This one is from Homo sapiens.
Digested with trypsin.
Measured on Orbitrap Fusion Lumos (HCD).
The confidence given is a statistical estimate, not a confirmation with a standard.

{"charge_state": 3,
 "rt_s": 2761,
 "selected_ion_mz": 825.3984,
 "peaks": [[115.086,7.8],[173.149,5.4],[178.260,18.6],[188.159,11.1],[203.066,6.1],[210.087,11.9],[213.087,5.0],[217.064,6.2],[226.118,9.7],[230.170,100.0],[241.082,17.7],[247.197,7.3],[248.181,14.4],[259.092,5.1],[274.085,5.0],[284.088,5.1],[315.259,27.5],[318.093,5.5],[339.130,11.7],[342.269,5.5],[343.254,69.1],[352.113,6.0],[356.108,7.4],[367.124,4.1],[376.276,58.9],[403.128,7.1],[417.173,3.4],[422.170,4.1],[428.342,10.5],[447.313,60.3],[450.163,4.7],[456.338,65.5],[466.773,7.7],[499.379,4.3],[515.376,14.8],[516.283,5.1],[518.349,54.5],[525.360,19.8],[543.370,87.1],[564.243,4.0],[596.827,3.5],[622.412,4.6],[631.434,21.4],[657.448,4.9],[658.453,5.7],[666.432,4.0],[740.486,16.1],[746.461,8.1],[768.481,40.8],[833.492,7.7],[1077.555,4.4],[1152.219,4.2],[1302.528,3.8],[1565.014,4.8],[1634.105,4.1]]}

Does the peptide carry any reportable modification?
Yes. Present: a TMT 6/10/11-plex tag on the N-terminus, oxidation on M6, phosphorylation on S7 and a TMT 6/10/11-plex tag on K18.

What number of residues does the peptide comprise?
18 residues in total.

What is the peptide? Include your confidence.
(tmt)-LLSPQM(ox)S(ph)GEEEDSDLAAK(tmt) 98%

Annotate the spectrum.
203.066 = internal DS, 226.118 = internal PQ, 230.170 = whole tag, 241.082 = internal EE-H2O, 259.092 = internal EE, 315.259 = a(1)+, 318.093 = internal DSD, 343.254 = b(1)+, 376.276 = y(1)+, 428.342 = a(2)+, 447.313 = y(2)+, 456.338 = b(2)+, 515.376 = a(3)+, 518.349 = y(3)+, 525.360 = b(3)-H2O+, 543.370 = b(3)+, 622.412 = b(4)-H2O+, 631.434 = y(4)+, 740.486 = a(5)+, 746.461 = y(5)+, 768.481 = b(5)+, 833.492 = y(6)+, 1077.555 = y(8)+

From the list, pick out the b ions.
b1, b2, b3 and b5.

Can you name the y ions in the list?
y1, y2, y3, y4, y5, y6 and y8.

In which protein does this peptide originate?
Huntingtin (HTT, P42858), residues 1868 to 1885.